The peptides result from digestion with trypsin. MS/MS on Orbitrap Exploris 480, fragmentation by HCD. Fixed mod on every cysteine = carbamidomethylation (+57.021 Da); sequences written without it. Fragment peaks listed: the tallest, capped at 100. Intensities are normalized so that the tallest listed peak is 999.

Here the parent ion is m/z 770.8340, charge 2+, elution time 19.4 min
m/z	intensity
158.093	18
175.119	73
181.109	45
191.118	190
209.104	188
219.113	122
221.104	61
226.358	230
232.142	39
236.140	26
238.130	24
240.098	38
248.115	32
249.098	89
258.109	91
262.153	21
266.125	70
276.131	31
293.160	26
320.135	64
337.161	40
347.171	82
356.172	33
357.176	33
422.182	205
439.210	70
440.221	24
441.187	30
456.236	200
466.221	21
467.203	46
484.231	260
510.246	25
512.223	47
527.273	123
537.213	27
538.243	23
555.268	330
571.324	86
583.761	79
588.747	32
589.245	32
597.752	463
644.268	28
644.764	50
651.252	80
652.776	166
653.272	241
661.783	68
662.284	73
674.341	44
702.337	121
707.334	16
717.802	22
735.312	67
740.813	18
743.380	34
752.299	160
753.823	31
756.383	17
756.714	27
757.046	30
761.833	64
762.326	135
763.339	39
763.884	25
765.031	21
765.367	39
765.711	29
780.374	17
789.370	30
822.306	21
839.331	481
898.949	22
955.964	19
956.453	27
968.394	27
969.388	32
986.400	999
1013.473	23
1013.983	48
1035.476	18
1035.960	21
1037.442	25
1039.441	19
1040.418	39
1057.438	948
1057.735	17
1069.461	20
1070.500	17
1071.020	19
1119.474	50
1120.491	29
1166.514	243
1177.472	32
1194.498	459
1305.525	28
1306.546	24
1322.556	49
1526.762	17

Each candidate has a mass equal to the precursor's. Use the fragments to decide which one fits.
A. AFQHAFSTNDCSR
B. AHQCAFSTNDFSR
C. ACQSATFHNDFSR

Candidate A, AFQHAFSTNDCSR. Matching b and y ions: 20 for A, 5 for B and 3 for C.

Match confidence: 99%
Explained peaks: 158.093 [y1-NH3+]; 175.119 [y1+]; 181.109 [int(HA-CO)]; 191.118 [a2+]; 209.104 [int(HA)]; 219.113 [b2+]; 238.130 [int(QH-CO)]; 262.153 [y2+]; 266.125 [int(QH)]; 337.161 [int(QHA)]; 347.171 [b3+]; 356.172 [int(HAF)]; 422.182 [y3+]; 456.236 [a4+]; 466.221 [b4-H2O+]; 467.203 [b4-NH3+]; 484.231 [b4+]; 527.273 [a5+]; 537.213 [y4+]; 538.243 [b5-NH3+]; 555.268 [b5+]; 588.747 [y10-H2O++]; 589.245 [y10-H2O++ isotope]; 597.752 [y10++]; 651.252 [y5+]; 652.776 [y11-H2O++]; 653.272 [y11-NH3++]; 661.783 [y11++]; 662.284 [y11++ isotope]; 674.341 [a6+]; 702.337 [b6+]; 735.312 [y12++]; 752.299 [y6+]; 761.833 [prec-H2O++]; 762.326 [prec-NH3++]; 789.370 [b7+]; 822.306 [y7-NH3+]; 839.331 [y7+]; 968.394 [y8-H2O+]; 986.400 [y8+]; 1040.418 [y9-NH3+]; 1057.438 [y9+]; 1177.472 [y10-NH3+]; 1194.498 [y10+]; 1305.525 [y11-NH3+]; 1322.556 [y11+]